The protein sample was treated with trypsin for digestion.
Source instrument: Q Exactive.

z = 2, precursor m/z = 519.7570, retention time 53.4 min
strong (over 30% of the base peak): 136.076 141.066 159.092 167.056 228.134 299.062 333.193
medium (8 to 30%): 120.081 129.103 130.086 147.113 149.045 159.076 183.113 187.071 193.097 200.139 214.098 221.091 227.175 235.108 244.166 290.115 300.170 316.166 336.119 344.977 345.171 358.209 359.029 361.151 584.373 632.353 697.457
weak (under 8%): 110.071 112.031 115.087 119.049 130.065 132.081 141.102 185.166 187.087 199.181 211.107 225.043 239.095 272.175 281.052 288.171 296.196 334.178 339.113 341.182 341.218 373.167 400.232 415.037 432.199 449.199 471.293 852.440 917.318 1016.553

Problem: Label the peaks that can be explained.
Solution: 129.10 y1-H2O, 130.09 y1-NH3, 136.08 imm Y, 147.11 y1, 159.08 a2, 159.09 imm W, 187.07 b2, 316.17 y2-NH3, 333.19 y2, 334.18 int GYL, 336.12 int DGY, 632.35 y4, 852.44 y6

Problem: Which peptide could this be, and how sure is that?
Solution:
* ADGYLWWK 95%
Probable second peptide in the scan: LNILLLNPK (2+), giving 228.13 b2, 244.17 y2, 341.22 b3, 358.21 y3, 471.29 y4, 584.37 y5, 697.46 y6